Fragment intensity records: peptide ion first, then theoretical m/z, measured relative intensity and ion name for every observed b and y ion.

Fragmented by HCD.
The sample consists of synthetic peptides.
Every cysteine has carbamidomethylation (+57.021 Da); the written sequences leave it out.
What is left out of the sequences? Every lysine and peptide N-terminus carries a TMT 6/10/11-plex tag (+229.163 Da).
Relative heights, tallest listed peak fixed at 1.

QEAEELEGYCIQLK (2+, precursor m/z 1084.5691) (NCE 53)
	358.229[1.00] b1+
	376.276[0.23] y1+
	487.271[0.99] b2+
	489.360[0.07] y2+
	558.308[0.41] b3+
	617.418[0.02] y3+
	687.351[0.43] b4+
	816.394[0.30] b5+
	929.478[0.06] b6+
	1058.520[0.02] b7+

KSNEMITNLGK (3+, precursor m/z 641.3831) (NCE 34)
	294.218[0.04] b1++
	337.734[0.03] b2++
	376.276[0.12] y1+
	381.240[0.01] y5++
	394.755[0.09] b3++
	433.297[0.73] y2+
	459.276[0.70] b4++
	503.302[0.01] y7++
	524.797[1.00] b5++
	546.381[0.28] y3+
	581.339[0.62] b6++
	587.428[0.03] b1+
	631.863[0.44] b7++
	660.424[0.29] y4+
	688.884[0.38] b8++
	745.426[0.13] b9++
	761.472[0.40] y5+
	773.937[0.03] b10++
	788.503[0.01] b3+
	874.556[0.11] y6+
	917.546[0.04] b4+
	1005.596[0.04] y7+
	1048.586[0.06] b5+
	1161.670[0.03] b6+
	1376.761[0.01] b8+

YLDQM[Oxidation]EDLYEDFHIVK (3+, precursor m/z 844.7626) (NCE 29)
	363.247[0.50] y4++
	376.276[0.50] y1+
	436.781[0.25] y5++
	475.344[1.00] y2+
	588.428[0.75] y3+
	696.890[0.25] y9++
	725.487[0.25] y4+
	972.930[0.75] b13++
	1029.472[0.25] b14++
	1140.508[0.25] b7+

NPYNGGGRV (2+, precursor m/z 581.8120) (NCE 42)
	118.086[0.02] y1+
	344.213[1.00] b1+
	410.209[0.03] y8++
	441.266[0.09] b2+
	445.252[0.09] y5+
	523.272[0.09] b8++
	559.295[0.18] y6+
	604.329[0.16] b3+
	718.372[0.15] b4+
	722.358[0.10] y7+
	775.394[0.08] b5+
	819.411[0.56] y8+
	832.415[0.08] b6+
	889.437[0.13] b7+

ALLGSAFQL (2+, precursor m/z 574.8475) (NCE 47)
	132.102[0.15] y1+
	260.160[0.02] y2+
	301.207[0.68] b1+
	414.291[1.00] b2+
	527.375[0.46] b3+
	584.397[0.69] b4+
	671.429[0.91] b5+
	742.466[0.20] b6+

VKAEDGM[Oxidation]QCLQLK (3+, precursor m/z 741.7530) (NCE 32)
	329.239[0.07] b1+
	343.752[0.05] b2++
	376.276[0.46] y1+
	379.270[0.04] b3++
	443.792[0.15] b4++
	445.770[0.02] y5++
	489.360[0.46] y2+
	501.305[1.00] b5++
	509.799[0.01] y6++
	529.816[0.12] b6++
	603.334[0.12] b7++
	617.418[0.44] y3+
	667.363[0.16] b8++
	730.502[0.27] y4+
	747.378[0.22] b9++
	757.534[0.02] b3+
	803.920[0.12] b10++
	867.950[0.12] b11++
	886.576[0.03] b4+
	890.533[0.17] y5+
	924.492[0.03] b12++
	948.010[0.03] y12++
	1018.592[0.05] y6+
	1058.625[0.03] b6+
	1205.660[0.02] b7+
	1222.649[0.06] y8+
	1333.719[0.01] b8+

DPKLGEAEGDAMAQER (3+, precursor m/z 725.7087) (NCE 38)
	175.119[0.39] y1+
	304.162[0.04] y2+
	345.197[1.00] b1+
	400.258[0.11] b3++
	432.220[0.04] y3+
	442.250[0.01] b2+
	456.800[0.11] b4++
	485.310[0.09] b5++
	503.257[0.07] y4+
	549.832[0.31] b6++
	585.350[0.14] b7++
	634.298[0.05] y5+
	649.871[0.14] b8++
	678.382[0.04] b9++
	705.335[0.51] y6+
	735.896[0.55] b10++
	771.414[0.31] b11++
	820.362[0.03] y7+
	836.934[0.11] b12++
	867.438[0.02] y14++
	872.453[0.06] b13++
	877.383[0.14] y8+
	915.964[0.55] y15++
	936.482[0.02] b14++
	1001.004[0.05] b15++
	1006.426[0.06] y9+
	1077.463[0.10] y10+
	1206.505[0.03] y11+
	1263.527[0.08] y12+
	1376.611[0.04] y13+

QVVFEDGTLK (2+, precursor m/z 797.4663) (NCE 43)
	376.276[1.00] y1+
	457.297[0.15] b2+
	489.360[0.42] y2+
	556.366[0.06] b3+
	590.407[0.15] y3+
	647.429[0.31] y4+
	703.434[0.02] b4+
	762.456[0.04] y5+
	891.498[0.05] y6+
	947.504[0.12] b6+
	1004.525[0.10] b7+
	1105.573[0.06] b8+
	1137.635[0.04] y8+
	1218.657[0.03] b9+
	1236.704[0.02] y9+

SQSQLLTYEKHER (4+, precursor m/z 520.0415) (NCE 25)
	175.119[0.03] y1+
	364.200[0.02] y6+++
	397.882[0.08] y7+++
	399.743[0.03] y4++
	435.577[0.12] y8+++
	445.261[0.14] b2+
	464.264[0.06] y5++
	473.272[0.05] y9+++
	532.293[0.11] b3+
	545.796[0.23] y6++
	596.320[1.00] y7++
	652.862[0.88] y8++
	660.351[0.45] b4+
	709.404[0.54] y9++
	773.435[0.31] b5+
	886.520[0.03] b6+

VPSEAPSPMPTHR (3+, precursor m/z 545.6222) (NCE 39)
	175.119[0.24] y1+
	255.643[0.11] y4++
	312.178[0.05] y2+
	321.163[0.02] y5++
	329.239[0.79] b1+
	369.689[0.13] y6++
	413.226[0.06] y3+
	426.291[0.02] b2+
	461.732[0.02] y8++
	510.278[0.96] y4+
	513.323[0.16] b3+
	641.319[0.17] y5+
	642.366[1.00] b4+
	713.403[0.74] b5+
	738.372[0.74] y6+
	825.404[0.27] y7+
	897.488[0.09] b7+
	922.456[0.25] y8+
	993.493[0.02] y9+